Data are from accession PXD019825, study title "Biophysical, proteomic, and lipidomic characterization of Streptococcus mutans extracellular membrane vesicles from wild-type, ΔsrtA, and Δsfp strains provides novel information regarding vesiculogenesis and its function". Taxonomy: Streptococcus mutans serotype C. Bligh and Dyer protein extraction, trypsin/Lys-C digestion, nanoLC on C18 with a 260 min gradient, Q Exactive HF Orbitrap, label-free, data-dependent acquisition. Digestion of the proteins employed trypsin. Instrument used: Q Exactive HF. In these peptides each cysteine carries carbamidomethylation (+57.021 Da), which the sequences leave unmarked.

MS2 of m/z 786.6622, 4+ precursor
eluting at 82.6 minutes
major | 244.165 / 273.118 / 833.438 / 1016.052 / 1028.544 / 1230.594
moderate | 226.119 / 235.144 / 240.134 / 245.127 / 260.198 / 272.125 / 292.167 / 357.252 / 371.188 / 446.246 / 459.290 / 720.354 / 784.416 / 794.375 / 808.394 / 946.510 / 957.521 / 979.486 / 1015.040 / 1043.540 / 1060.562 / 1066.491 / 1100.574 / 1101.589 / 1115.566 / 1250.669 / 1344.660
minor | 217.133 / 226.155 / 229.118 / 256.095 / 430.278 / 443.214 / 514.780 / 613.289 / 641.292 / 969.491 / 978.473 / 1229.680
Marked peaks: 244.165: y2 +PK; 357.252: y3 +L; 784.416: y6 +YTY; 1028.544: y8 +PF; 514.780: y8^2+; 1115.566: y9 +S; 1230.594: y10 +D; 978.473: y16^2+; 292.167: b2 +KY; 720.354: b6; 833.438: b7 +L; 946.510: b8 +L; 1060.562: b9 +N; 957.521: b16^2+; 1015.040: b17^2+ +D; 226.155: y2-18; 969.491: y16-18^2+; 1043.540: b9-17; 217.133: PF-28 internal; 229.118: VE internal; 245.127: PF internal; 443.214: EEAL internal
Candidate: KYVEEALLNKPEEEKIDSPFYTYLPK (90%)
PTMs: none | Calculated monoisotopic mass: 3142.6114 Da | Explained intensity: 52% | Taxon: Streptococcus mutans | Neutral mass: 3142.620 Da